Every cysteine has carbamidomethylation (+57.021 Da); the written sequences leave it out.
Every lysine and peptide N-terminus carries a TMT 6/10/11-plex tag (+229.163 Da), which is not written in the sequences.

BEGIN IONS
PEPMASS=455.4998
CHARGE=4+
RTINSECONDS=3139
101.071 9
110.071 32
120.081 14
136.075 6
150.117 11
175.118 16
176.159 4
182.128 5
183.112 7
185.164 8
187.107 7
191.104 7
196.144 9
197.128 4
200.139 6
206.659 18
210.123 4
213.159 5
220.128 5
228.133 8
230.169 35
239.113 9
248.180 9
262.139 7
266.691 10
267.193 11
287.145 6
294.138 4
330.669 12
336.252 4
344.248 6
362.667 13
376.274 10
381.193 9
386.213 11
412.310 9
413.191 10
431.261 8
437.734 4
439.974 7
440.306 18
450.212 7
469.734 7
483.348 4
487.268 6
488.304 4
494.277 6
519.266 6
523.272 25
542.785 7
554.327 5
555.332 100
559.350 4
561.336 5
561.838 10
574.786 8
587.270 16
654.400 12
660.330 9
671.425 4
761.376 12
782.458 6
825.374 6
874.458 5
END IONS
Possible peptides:
1) PIDVQVITHHM[+15.9949]QR 99%
Modifications: oxidation on M11; Calculated mass: 1817.9773 Da; Share of listed intensity explained: 67%; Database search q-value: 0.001; Protein match: Actin-related protein 3 (Actr3, Q99JY9)
Annotation: 101.071 = imm(Q) | 110.071 = imm(H) | 175.118 = y1 | 185.164 = VI-CO internal | 200.139 = VQ-CO internal | 213.159 = VI internal | 228.133 = VQ internal | 230.169 = tag ion | 239.113 = TH internal | 262.139 = y4-CH4SO++ | 294.138 = y4++ | 330.669 = y5-CH4SO++ | 362.667 = y5++ | 381.193 = y6-CH4SO++ | 386.213 = y3-CH4SO | 412.310 = a2 | 413.191 = y6++ | 437.734 = y7-CH4SO++ | 440.306 = b2 | 450.212 = y3 | 469.734 = y7++ | 487.268 = y8-CH4SO++ | 519.266 = y8++ | 523.272 = y4-CH4SO | 555.332 = b3 | 574.786 = y9-NH3++ | 587.270 = y4 | 654.400 = b4 | 660.330 = y5-CH4SO | 761.376 = y6-CH4SO | 782.458 = b5 | 825.374 = y6 | 874.458 = y7-CH4SO

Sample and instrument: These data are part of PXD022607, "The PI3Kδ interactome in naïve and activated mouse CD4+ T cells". This one is from Mus musculus. Recorded for this sample: material: CD4+ T cell blasts; extract: streptavidin affinity purification; mixed: p110δ-AviTag vs control pull-down, unstimulated vs TCR-stimulated. The enzyme used for digestion was trypsin. Run on Q Exactive Plus, fragmented with HCD.